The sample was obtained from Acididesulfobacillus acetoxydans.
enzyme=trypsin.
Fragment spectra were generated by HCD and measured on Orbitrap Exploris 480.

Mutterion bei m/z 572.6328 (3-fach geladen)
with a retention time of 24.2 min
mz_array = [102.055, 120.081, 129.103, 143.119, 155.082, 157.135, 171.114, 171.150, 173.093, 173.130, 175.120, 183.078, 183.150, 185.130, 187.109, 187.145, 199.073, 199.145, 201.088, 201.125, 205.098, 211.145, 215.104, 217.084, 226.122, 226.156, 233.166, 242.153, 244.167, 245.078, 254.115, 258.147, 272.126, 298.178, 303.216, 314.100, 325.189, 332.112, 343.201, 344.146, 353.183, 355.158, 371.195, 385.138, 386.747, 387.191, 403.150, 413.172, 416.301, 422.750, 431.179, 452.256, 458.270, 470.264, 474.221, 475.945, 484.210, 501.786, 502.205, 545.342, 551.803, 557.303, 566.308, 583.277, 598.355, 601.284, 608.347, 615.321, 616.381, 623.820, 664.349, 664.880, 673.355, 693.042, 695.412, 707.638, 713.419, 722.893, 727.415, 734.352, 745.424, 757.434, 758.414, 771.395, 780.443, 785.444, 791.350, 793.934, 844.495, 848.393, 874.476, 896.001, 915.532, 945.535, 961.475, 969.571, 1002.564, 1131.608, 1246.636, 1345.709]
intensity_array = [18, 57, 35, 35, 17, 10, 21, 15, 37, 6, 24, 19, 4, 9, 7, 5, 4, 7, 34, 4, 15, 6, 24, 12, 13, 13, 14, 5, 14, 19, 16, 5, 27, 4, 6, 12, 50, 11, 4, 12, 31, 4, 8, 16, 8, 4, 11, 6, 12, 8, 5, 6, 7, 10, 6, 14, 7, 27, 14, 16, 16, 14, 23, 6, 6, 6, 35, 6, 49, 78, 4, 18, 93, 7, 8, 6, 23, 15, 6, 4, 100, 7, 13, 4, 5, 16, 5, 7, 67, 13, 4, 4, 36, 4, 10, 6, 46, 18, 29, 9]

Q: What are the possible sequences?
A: EAAVVDESAVEAELKR
Certainty: firm, 99%

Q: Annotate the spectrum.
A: {"y6": 745.424, "y12++": 673.355, "y11++": 623.820, "y7": 844.495, "y5": 616.381, "y9": 1002.564, "a2": 173.093, "y8": 915.532, "internal AV-CO": 143.119, "b2": 201.088, "b4-H2O": 353.183, "y11": 1246.636, "y9++": 501.786, "b3": 272.126, "internal VD": 215.104, "y1": 175.120, "y10++": 566.308, "internal AV": 171.114, "b2-H2O": 183.078, "internal DE": 245.078, "a1": 102.055, "y10": 1131.608, "y4": 545.342, "b3-H2O": 254.115, "y13++": 722.893, "internal VV-CO": 171.150, "y10-H2O++": 557.303, "y14++": 758.414, "y3": 416.301, "internal DES-H2O": 314.100, "internal VDE": 344.146, "internal ES": 217.084, "internal DESA": 403.150, "internal DES": 332.112, "b5": 470.264, "y12": 1345.709, "y7++": 422.750, "b4": 371.195, "internal VV": 199.145, "y8++": 458.270, "y15++": 793.934, "internal VD-CO": 187.109, "b5-H2O": 452.256, "y2": 303.216, "y6-H2O": 727.415, "internal VDES": 431.179, "internal AAV": 242.153, "internal SAV": 258.147, "a4": 343.201, "internal ES-H2O": 199.073, "b15++": 771.395, "y12-H2O++": 664.349, "internal ESAV": 387.191}

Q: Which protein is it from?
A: Trigger factor (tig, A0A8S0Y1G2), residues 129 to 144.

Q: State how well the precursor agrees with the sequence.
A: Calc. m/z 572.6319, error +1.6 ppm.